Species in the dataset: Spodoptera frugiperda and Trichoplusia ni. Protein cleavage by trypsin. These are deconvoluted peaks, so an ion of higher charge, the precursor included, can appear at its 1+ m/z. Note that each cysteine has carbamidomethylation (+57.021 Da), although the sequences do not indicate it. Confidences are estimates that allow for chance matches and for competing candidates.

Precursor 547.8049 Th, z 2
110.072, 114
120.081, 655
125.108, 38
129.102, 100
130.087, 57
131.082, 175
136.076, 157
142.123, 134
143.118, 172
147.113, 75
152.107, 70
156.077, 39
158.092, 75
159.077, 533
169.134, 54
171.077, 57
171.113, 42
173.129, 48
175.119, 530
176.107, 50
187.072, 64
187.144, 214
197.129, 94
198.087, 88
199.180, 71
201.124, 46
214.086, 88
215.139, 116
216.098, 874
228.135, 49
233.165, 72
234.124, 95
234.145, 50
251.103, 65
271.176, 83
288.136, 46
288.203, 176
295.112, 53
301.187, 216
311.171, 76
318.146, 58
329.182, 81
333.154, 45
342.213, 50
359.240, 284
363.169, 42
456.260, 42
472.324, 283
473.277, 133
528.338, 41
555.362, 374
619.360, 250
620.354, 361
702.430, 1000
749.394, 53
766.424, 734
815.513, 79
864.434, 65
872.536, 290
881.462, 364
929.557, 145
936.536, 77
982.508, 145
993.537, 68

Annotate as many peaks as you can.
175.12 (y1 +R); 288.20 (y2 +I); 359.24 (y3 +A); 472.32 (y4 +L); 619.36 (y5 +M[Oxidation]); 766.42 (y6 +F); 936.54 (y8 +GL); 159.08 (b2 +TG); 216.10 (b3 +G); 329.18 (b4 +L); 158.09 (y1-NH3); 271.18 (y2-NH3); 342.21 (y3-NH3); 555.36 (y5-CH4SO); 702.43 (y6-CH4SO); 749.39 (y6-NH3); 815.51 (y7-CH4SO); 872.54 (y8-CH4SO); 929.56 (y9-CH4SO); 198.09 (b3-H2O); 311.17 (b4-H2O); 131.08 (a2); 301.19 (a4); 143.12 (int GL-CO); 171.11 (int GL); 228.14 (int GGL); 295.11 (int FM[Oxidation]); 120.08 (F immonium)

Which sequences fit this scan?
TGGLFM[Oxidation]LAIR [confident, 99%]

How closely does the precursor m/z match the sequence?
Theory gives m/z 547.8050; the error is then -0.1 ppm.

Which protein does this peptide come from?
Terpene synthase isoform X1 (LOC118281562, A0A9R0EC99, Spodoptera frugiperda), residues 177 to 186 (shared; other genes: 2).